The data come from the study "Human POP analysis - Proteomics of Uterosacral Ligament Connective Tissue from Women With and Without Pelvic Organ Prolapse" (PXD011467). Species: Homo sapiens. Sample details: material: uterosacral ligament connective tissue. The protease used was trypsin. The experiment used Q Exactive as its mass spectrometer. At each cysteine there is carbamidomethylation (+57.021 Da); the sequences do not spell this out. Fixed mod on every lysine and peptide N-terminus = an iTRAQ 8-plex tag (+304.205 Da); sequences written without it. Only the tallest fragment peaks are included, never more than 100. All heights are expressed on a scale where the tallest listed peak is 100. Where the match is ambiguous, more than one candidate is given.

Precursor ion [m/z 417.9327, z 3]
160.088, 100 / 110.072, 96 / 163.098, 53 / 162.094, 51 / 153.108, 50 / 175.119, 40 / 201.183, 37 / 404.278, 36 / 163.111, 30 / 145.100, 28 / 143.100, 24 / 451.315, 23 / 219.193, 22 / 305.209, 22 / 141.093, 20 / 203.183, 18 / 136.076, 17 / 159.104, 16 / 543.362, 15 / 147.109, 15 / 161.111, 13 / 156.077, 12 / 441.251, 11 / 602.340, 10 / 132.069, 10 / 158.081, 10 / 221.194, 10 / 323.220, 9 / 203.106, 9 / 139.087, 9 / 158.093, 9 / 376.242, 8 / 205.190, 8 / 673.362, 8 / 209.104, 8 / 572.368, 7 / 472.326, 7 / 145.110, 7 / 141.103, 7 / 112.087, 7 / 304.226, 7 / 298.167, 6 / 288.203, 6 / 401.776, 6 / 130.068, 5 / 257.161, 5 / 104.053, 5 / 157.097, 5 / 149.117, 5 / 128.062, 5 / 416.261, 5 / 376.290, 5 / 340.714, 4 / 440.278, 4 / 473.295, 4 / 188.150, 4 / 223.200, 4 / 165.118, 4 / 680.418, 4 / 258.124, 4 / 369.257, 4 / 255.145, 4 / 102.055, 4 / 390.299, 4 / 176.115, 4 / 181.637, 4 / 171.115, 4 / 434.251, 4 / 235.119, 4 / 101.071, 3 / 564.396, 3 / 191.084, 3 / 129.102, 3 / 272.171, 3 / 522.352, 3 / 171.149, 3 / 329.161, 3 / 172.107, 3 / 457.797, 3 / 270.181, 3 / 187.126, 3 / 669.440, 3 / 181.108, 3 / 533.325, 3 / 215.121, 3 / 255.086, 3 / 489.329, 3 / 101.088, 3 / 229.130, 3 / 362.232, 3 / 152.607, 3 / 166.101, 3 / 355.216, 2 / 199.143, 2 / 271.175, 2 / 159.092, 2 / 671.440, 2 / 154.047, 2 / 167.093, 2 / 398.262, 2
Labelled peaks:
imm(H)	110.072
imm(R-17)	112.087
y1-17	158.093
y1	175.119
y2-17	257.161
int. AVV	270.181
y6^2	340.714
b4^2	355.216
a1	376.290
b1	404.278
b6^2	440.278
y4	472.326
y5	543.362
b3	572.368
y6	680.418
Sequence: VPAHAVVVR
Certainty: 98%
PTMs: only the fixed ones
Molecular formula: C50[13C]7H98N17[15N]O13
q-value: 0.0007
Stretches of unproven order: P2-A3